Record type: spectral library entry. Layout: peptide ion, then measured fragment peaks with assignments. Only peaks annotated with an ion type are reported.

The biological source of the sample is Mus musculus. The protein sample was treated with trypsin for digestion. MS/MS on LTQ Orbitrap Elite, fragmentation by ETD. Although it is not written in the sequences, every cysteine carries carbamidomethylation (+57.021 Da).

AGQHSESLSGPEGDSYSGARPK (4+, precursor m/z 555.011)
- 274.15|86.5 <c3>
- 384.25|30.6 <z3>
- 411.21|100.0 <c4>
- 425.22|23.6 <z8(2+)>
- 482.74|26.5 <z9(2+)>
- 498.25|32.5 <c5>
- 511.25|39.5 <z10(2+)>
- 512.31|24.1 <z5>
- 575.77|37.4 <z11(2+)>
- 599.34|41.8 <z6>
- 627.29|41.3 <c6>
- 652.80|39.8 <z13(2+)>
- 653.31|49.6 <z13(2+) isotope>
- 714.32|30.9 <c7>
- 752.86|26.2 <z15(2+)>
- 753.36|33.0 <z15(2+) isotope>
- 796.38|41.5 <z16(2+)>
- 810.37|31.9 <c16(2+)>
- 827.40|21.6 <c8>
- 853.86|44.1 <c17(2+)>
- 860.89|22.4 <z17(2+)>
- 861.40|35.5 <z17(2+) isotope>
- 904.42|60.5 <z18(2+)>
- 914.44|42.8 <c9>
- 917.90|30.4 <c19(2+)>
- 972.95|60.9 <z19(2+)>
- 1036.98|23.8 <z20(2+)>
- 1044.48|34.2 <c21(2+)>
- 1068.51|37.2 <c11>
- 1197.55|30.1 <c12>
- 1254.57|31.4 <c13>
- 1808.83|20.3 <z18+1>
- 1945.90|24.1 <z19+1>
Assignment confidence: 99%

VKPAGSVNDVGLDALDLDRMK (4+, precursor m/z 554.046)
- 262.14|38.2 <z2>
- 342.25|23.0 <c3>
- 413.29|15.2 <c4>
- 418.24|59.0 <z3>
- 470.31|92.3 <c5>
- 530.77|14.2 <z9(2+)>
- 533.26|25.2 <z4>
- 557.34|20.9 <c6>
- 587.31|13.4 <z10(2+)>
- 615.82|32.0 <z11(2+)>
- 635.35|14.2 <c13(2+)>
- 646.35|18.9 <z5>
- 656.41|64.9 <c7>
- 665.35|29.3 <z12(2+)>
- 670.86|25.6 <c14(2+)>
- 700.03|20.4 <z20(3+)>
- 761.37|30.4 <z6>
- 770.45|100.0 <c8>
- 779.89|47.9 <z14(2+)>
- 784.92|27.3 <c16(2+)>
- 829.42|12.6 <z15(2+)>
- 829.92|16.0 <z15(2+) isotope>
- 841.46|25.9 <c17(2+)>
- 872.94|67.4 <z16(2+)>
- 885.48|32.5 <c9>
- 898.97|56.4 <c18(2+)>
- 936.96|19.2 <z18(2+)>
- 945.50|18.1 <z8>
- 977.03|39.4 <c19(2+)>
- 984.55|29.2 <c10>
- 1041.56|28.9 <c11>
- 1042.55|79.3 <c20(2+)>
- 1061.54|12.7 <z9+1>
- 1154.66|18.2 <c12>
- 1231.64|12.9 <z11+1>
- 1559.77|21.7 <z14+1>
- 1745.87|27.1 <z16+1>
Assignment confidence: 99%

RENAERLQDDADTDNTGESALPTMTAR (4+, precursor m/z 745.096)
- 159.10|100.0 <z1>
- 174.14|18.1 <c1>
- 175.12|23.6 <y1>
- 230.14|20.7 <z2>
- 303.18|76.7 <c2>
- 331.18|24.8 <z3>
- 417.22|54.8 <c3>
- 462.23|89.0 <z4>
- 478.24|16.0 <y4>
- 488.26|51.6 <c4>
- 563.28|20.2 <z5>
- 617.30|44.5 <c5>
- 766.36|12.3 <c13(2+)>
- 773.41|29.5 <c6>
- 823.87|11.6 <c14(2+)>
- 844.45|33.4 <z8>
- 880.90|22.6 <c15(2+)>
- 931.47|25.5 <z9>
- 959.94|20.1 <c17(2+)>
- 1024.46|29.3 <c18(2+)>
- 1060.52|16.5 <z10>
- 1067.97|25.4 <c19(2+)>
- 1103.50|22.9 <c20(2+)>
- 1117.55|25.9 <z11>
- 1181.56|20.4 <z22(2+)>
- 1208.55|10.2 <c22(2+)>
- 1218.58|15.6 <z12>
- 1246.07|28.5 <z23(2+)>
- 1246.57|49.0 <z23(2+) isotope>
- 1259.08|58.3 <c23(2+)>
- 1281.59|30.3 <z24(2+)>
- 1315.62|9.1 <c11>
- 1324.60|16.6 <c24(2+)>
- 1325.10|29.5 <c24(2+) isotope>
- 1338.60|33.0 <z25(2+)>
- 1375.13|18.1 <c25(2+)>
- 1410.64|99.9 <c26(2+)>
Assignment confidence: 99%